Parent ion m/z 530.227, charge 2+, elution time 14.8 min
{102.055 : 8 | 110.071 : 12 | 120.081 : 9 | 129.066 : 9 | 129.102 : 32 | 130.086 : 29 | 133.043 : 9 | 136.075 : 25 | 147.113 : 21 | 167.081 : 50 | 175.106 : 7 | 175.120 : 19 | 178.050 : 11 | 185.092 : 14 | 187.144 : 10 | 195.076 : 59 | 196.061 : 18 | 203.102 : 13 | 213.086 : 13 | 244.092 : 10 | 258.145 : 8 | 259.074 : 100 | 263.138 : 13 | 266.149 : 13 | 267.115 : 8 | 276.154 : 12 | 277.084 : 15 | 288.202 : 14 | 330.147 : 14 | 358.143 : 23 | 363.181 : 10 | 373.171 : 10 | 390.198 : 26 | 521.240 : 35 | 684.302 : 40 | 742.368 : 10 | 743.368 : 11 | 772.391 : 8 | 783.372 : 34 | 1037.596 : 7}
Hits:
- EM(+15.99)VYMNEK (very strong)
Calculated mass: 1058.4413 Da
Intensity explained: 58%
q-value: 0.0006
From protein: C3/C5 convertase (LOC106602980, A0A1S3RH23)
Protein positions: 401-408
Peak labels:
102.055	a1
129.102	y1-H2O
130.086	y1-NH3
136.075	Y immonium
147.113	y1
213.086	b2-CH4SO
244.092	internal NE
258.145	y2-H2O
259.074	b2-H2O
263.138	internal VY
276.154	y2
277.084	b2
358.143	b3-H2O
373.171	y3-NH3
390.198	y3
521.240	y4
684.302	y5
783.372	y6

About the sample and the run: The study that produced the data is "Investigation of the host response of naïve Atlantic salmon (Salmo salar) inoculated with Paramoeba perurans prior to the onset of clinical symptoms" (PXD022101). Sample organism: Salmo salar. The sample: material: blood serum. Cleaved with trypsin. MS/MS on Q Exactive, fragmentation by HCD.